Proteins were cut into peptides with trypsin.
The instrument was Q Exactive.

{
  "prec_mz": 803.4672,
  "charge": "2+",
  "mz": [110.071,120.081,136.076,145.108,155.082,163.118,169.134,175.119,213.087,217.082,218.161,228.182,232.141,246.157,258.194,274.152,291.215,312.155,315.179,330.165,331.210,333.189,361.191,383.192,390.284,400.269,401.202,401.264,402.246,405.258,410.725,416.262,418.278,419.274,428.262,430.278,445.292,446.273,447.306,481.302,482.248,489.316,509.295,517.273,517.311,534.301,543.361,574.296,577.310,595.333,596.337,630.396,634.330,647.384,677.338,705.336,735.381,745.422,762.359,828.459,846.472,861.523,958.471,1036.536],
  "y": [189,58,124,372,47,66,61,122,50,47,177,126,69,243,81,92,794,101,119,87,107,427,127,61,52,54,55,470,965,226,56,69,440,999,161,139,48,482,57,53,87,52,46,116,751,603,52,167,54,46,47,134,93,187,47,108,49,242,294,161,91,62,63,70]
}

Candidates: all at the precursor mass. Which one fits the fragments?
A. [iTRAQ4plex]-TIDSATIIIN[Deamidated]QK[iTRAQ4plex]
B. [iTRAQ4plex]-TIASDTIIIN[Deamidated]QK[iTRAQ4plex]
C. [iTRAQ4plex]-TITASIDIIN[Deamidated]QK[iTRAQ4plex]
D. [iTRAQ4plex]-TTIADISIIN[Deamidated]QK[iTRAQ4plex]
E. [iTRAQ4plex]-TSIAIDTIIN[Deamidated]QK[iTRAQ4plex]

E

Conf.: very strong
Identified fragments:
  291.215 y_1+
  419.274 y_2+
  534.301 y_3+
  647.384 y_4+
  861.523 y_6+
  246.157 b_1+
  333.189 b_2+
  446.273 b_3+
  517.311 b_4+
  630.396 b_5+
  745.422 b_6+
  846.472 b_7+
  401.264 y_2-H2O+
  402.246 y_2-NH3+
  517.273 y_3-NH3+
  315.179 b_2-H2O+
  428.262 b_3-H2O+
  828.459 b_7-H2O+
  218.161 a_1+
  418.278 a_3+
  489.316 a_4+
  217.082 int DT
  312.155 int IDT-H2O
  330.165 int IDT
  401.202 int AIDT
  145.108 whole tag